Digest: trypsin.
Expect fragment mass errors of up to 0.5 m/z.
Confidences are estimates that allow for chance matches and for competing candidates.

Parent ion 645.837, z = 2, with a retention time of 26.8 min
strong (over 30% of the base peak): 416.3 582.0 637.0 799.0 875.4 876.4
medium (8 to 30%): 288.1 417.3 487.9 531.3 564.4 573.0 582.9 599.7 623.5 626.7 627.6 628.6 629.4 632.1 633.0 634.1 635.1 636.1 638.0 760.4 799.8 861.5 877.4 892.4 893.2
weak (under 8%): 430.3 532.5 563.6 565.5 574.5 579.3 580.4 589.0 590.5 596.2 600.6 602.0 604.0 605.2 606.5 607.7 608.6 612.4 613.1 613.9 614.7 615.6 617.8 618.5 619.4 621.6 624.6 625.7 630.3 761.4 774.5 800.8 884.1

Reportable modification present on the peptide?
No modification to report.

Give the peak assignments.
{"parent-H2O^2+": 637.0, "b9": 875.4, "y3": 416.3, "b9 isotope": 876.4, "b11^2+": 573.0, "y8^2+": 487.9, "y4": 531.3, "y3 isotope": 417.3, "b8": 760.4, "y7": 861.5, "y4 isotope": 532.5, "y6": 774.5, "b8 isotope": 761.4, "b5": 430.3}

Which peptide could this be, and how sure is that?
GGSDLSKDDIRK
Match confidence: 99%

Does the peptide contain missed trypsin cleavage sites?
2, located after K7 and R11.

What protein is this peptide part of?
DUF1002 domain-containing protein (AX245_09200, A0A0E1EMR7, Streptococcus agalactiae), residues 213 to 224; number of other genes with the same peptide: 1.